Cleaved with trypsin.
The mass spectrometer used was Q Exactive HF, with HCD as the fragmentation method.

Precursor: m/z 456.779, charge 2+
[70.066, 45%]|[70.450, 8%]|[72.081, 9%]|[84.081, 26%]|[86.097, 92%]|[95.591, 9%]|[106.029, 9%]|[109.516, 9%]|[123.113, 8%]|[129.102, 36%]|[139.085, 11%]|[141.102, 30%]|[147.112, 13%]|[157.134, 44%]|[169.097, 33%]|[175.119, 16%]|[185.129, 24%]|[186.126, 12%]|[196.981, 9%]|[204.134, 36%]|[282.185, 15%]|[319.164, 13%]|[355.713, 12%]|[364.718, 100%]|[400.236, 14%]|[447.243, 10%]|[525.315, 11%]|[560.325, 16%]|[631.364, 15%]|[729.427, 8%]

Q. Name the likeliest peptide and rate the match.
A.
1) IAPALKDGK: confident, 99%

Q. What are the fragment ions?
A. immonium P 70.066 | immonium K-NH3 84.081 | immonium L/I 86.097 | y1-H2O 129.102 | internal AP-CO 141.102 | y1 147.112 | a2 157.134 | internal AP 169.097 | b2 185.129 | y2 204.134 | b3 282.185 | y3 319.164 | y7-H2O^2+ 355.713 | y7^2+ 364.718 | y8^2+ 400.236